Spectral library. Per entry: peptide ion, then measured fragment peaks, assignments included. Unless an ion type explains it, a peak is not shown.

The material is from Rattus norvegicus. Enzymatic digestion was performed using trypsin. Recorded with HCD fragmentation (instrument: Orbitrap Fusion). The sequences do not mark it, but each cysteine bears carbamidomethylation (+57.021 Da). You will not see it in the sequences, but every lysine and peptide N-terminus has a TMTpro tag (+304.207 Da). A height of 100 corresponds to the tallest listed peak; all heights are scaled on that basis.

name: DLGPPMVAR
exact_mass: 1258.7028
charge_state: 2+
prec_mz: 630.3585
mz: [158.092, 175.119, 246.156, 305.214, 326.153, 420.241, 425.222, 496.258, 533.325, 590.347, 653.344, 670.370, 710.364, 727.392, 840.476, 915.491]
intensity: [9, 51, 6, 34, 7, 41, 10, 8, 9, 38, 10, 10, 6, 11, 100, 10]
label: ["y1-NH3", "y1", "y2", "whole tag", "internal PPM", "b1", "internal PPMV", "internal PPMVA", "b2", "b3", "y6-NH3", "y6", "y7-NH3", "y7", "y8", "b6"]
Est. probability: 0.99